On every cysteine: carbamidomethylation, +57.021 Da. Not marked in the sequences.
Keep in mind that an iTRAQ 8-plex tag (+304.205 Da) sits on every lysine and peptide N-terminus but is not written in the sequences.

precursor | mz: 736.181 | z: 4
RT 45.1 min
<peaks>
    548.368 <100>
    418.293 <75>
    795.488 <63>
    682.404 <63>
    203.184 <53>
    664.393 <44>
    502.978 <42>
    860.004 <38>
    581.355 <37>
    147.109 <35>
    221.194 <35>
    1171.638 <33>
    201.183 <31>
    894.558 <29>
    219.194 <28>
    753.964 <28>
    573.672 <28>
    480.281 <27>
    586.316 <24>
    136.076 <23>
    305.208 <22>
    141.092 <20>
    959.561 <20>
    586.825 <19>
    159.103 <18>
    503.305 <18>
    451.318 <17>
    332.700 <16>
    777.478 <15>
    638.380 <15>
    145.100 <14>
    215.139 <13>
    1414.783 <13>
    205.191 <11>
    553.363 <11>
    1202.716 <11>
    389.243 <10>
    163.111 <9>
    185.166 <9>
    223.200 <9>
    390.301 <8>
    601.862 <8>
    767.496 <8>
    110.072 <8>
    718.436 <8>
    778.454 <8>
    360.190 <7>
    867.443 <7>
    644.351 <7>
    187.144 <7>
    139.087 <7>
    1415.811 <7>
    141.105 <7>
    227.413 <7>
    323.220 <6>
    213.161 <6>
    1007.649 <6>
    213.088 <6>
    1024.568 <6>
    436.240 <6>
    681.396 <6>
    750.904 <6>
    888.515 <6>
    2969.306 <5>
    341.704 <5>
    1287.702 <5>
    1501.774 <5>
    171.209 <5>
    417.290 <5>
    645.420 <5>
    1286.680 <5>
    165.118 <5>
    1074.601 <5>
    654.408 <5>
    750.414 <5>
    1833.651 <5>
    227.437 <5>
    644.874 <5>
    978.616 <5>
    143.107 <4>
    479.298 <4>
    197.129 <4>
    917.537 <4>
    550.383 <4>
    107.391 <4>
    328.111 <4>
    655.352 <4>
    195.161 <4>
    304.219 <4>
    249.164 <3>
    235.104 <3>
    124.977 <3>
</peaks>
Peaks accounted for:
ion	m/z
y_1+ +K	451.318
y_2+ +P	548.368
y_7++	718.436
y_7+++	479.298
y_8++ +A	753.964
y_8+++	502.978
y_10++ +PD	860.004
y_10+++	573.672
y_13++ +LTD	1024.568
b_1+ +L	418.293
b_2+ +Y	581.355
b_3+ +T	682.404
b_4+ +L	795.488
b_5+ +V	894.558
b_6+ +L	1007.649
b_3-H2O+	664.393
b_4-H2O+	777.478
a_1+	390.301
a_2+	553.363
a_3+	654.408
a_4+	767.496
internal LV-CO	185.166
internal TL-CO	187.144
internal TL-H2O	197.129
internal DP	213.088
internal LV	213.161
internal TL	215.139
internal DPD	328.111
internal PSRKD	888.515
immonium Y	136.076
Peptide: LYTLVLTDPDAPSRKDPK [confident, 99%]
Modifications: only the fixed ones
Formula: C112[13C]21H221N32[15N]3O38
Calculated mass: 2940.7052 Da
Share of listed intensity explained: 51%
Bonds covered: 11 of 17
Neutral mass: 2940.695 Da
Residues the ladder does not order: T7-D8, P9-D10, P12-D16

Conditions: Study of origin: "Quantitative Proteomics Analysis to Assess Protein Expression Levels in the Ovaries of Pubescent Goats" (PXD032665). The sample material stems from Capra hircus. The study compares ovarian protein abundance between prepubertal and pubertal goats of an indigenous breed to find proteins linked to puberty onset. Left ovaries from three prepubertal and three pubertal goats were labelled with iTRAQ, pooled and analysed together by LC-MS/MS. The sample: strain: Anhui white goat; material: ovary; itraq mix: prepubertal and pubertal ovaries. The digestion used trypsin. Which instrument? Q Exactive HF.